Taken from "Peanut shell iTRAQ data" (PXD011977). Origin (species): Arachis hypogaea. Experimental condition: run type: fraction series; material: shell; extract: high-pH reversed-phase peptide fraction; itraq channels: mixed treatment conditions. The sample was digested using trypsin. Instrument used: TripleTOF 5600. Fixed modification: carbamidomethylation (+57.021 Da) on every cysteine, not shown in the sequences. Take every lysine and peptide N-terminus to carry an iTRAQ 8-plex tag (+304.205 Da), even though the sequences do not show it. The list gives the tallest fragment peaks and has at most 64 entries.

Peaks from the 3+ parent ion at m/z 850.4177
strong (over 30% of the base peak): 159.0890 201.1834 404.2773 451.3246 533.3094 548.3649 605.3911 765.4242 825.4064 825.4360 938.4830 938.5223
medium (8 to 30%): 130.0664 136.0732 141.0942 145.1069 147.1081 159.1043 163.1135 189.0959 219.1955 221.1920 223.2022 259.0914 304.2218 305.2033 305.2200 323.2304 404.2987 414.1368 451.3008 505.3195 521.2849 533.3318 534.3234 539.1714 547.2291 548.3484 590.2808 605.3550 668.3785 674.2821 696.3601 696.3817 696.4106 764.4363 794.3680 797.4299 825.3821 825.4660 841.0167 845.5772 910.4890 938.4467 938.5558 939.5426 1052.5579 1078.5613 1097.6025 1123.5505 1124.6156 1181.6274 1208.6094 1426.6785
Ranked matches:
- VEYELWTNSNDECGPK [0.99]
Modified residues: only the fixed ones | Theoretical neutral mass: 2548.2365 Da | Mass error: -2.1 ppm | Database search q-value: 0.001 | Neutral mass: 2548.231 Da | Stretches of unproven order: W6-S9, N10-E12
Peak assignments:
mz,ion
451.32,y(1)+ +K
548.36,y(2)+ +P
605.39,y(3)+ +G
765.42,y(4)+ +C
1123.55,y(7)+ +NDE
404.28,b(1)+ +V
533.33,b(2)+ +E
696.38,b(3)+ +Y
825.44,b(4)+ +E
938.52,b(5)+ +L
505.32,a(2)+
136.07,immonium Y
159.09,immonium W